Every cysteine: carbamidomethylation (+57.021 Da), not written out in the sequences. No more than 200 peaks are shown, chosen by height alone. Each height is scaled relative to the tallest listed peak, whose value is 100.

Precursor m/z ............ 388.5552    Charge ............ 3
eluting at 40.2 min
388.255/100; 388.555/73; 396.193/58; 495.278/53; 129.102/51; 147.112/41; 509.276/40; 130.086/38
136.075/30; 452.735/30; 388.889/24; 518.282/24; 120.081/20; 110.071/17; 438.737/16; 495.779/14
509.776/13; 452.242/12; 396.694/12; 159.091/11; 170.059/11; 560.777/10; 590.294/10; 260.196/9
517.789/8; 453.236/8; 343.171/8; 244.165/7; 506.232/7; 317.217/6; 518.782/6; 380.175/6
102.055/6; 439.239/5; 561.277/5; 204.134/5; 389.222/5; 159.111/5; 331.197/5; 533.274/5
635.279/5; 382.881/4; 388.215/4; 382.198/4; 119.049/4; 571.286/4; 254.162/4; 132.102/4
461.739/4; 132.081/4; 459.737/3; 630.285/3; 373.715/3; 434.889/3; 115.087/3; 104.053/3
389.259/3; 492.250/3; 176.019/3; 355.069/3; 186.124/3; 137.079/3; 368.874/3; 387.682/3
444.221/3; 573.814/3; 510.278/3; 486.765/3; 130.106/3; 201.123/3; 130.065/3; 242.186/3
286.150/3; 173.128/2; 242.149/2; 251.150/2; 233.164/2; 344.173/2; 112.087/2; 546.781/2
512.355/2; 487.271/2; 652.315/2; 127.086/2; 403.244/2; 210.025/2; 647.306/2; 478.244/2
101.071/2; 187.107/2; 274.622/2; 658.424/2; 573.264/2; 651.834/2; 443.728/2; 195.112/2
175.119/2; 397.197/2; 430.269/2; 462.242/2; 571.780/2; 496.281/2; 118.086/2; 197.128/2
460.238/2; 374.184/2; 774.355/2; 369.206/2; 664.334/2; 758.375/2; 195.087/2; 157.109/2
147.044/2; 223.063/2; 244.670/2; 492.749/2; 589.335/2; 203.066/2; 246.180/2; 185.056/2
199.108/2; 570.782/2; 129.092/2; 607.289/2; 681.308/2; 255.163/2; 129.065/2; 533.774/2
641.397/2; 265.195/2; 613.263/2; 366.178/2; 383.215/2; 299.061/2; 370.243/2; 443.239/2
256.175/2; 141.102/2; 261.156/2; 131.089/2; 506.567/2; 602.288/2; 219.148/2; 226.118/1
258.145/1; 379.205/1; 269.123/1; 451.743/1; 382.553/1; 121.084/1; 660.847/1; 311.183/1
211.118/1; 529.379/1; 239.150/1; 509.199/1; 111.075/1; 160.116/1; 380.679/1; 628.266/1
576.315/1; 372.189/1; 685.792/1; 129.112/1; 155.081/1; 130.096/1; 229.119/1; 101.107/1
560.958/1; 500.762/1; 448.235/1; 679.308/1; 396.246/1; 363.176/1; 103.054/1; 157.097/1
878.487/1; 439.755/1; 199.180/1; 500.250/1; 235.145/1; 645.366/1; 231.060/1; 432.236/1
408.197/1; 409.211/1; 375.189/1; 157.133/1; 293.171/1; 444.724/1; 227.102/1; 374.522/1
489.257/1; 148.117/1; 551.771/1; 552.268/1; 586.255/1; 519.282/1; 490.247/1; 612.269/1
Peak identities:
147.11,y1
260.20,y2
529.38,y4
265.20,y4 2+
658.42,y5
439.76,y7 2+
286.15,b2
343.17,b3
506.23,b4
635.28,b5
396.19,b6 2+
452.74,b7 2+
509.28,b8 2+
129.10,y1-H2O
130.09,y1-NH3
242.19,y2-H2O
512.36,y4-NH3
641.40,y5-NH3
495.28,y8-H2O 2+
269.12,b2-NH3
774.36,b6-NH3
443.73,b7-H2O 2+
444.22,b7-NH3 2+
500.76,b8-NH3 2+
129.11,a1
382.55,parent-H2O 3+
382.88,parent-NH3 3+
388.56,parent 3+
101.11,imm. K
102.06,imm. E
112.09,imm. R-NH3
136.08,imm. Y
131.09,y1-NH3 isotope
137.08,imm. Y isotope
148.12,y1 isotope
344.17,b3 isotope
383.22,parent-NH3 3+ isotope
388.89,parent 3+ isotope
389.22,parent 3+ 2nd isotope
396.69,b6 2+ isotope
397.20,b6 2+ 2nd isotope
444.72,b7-NH3 2+ isotope
453.24,b7 2+ isotope
495.78,y8-H2O 2+ isotope
496.28,y8-H2O 2+ 2nd isotope
509.78,b8 2+ isotope
510.28,b8 2+ 2nd isotope
Match: REGYERLLK [almost certain]
Mods: none; Calculated mass: 1162.6459 Da; Precursor mass error: -1.8 ppm; Share of listed intensity explained: 51%; Bond coverage: 7 of 8; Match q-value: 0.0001; Protein match: Ferritin light chain (FTL, P02792)

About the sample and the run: The sample comes from Homo sapiens. The sample: material: brain; extract: sarkosyl-insoluble fraction; method: label-free LC-MS/MS, Q Exactive Plus. Proteins were cut into peptides with trypsin. Fragmentation type: HCD.